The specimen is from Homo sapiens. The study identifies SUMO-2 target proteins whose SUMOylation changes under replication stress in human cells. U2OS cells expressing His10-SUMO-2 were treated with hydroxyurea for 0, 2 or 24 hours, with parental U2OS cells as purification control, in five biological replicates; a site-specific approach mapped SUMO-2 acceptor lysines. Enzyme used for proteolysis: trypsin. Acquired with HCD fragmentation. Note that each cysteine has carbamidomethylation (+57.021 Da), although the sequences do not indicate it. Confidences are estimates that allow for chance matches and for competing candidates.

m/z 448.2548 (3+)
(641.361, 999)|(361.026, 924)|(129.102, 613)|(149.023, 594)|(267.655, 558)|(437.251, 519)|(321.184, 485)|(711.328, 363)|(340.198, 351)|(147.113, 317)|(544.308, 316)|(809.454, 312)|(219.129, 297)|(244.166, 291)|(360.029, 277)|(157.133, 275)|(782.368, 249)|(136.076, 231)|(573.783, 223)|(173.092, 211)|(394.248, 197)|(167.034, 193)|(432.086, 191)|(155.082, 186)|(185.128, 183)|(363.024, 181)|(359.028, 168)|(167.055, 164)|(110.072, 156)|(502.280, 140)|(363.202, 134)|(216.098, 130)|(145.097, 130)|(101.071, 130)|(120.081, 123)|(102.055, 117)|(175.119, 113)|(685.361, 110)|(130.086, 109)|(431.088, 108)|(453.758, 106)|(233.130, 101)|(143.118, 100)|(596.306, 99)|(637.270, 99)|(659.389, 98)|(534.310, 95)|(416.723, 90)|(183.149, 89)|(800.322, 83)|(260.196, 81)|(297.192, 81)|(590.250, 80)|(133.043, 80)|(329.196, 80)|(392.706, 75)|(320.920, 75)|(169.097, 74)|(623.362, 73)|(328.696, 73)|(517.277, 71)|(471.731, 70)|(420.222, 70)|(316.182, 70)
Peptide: [Carbamyl]-KPAPPPAPPQATK (0.99)
Modifications: carbamylation on the N-terminus
Elemental formula: C61H99N17O17
Calculated monoisotopic mass: 1341.7405 Da
Backbone bonds with an ion: 7 of 12
Source protein: Zinc finger CCCH domain-containing protein 18 (ZC3H18, Q86VM9)
Location: 639-651
Species: Homo sapiens
Measured neutral mass: 1341.743 Da
Order not shown by the fragments: K1-A3, P9-T12
Fragment assignments: y6 641.361 | y1-18 129.102 | b5^2 267.655 | b4 437.251 | y6^2 321.184 | b3 340.198 | y1 147.113 | y5 544.308 | y8 809.454 | b4^2 219.129 | y10^2 502.280 | internal PAPP 363.202 | Q immonium 101.071 | b7-17 685.361 | y1-17 130.086 | y9^2 453.758 | b5-17 517.277 | b4-17 420.222 | b6^2 316.182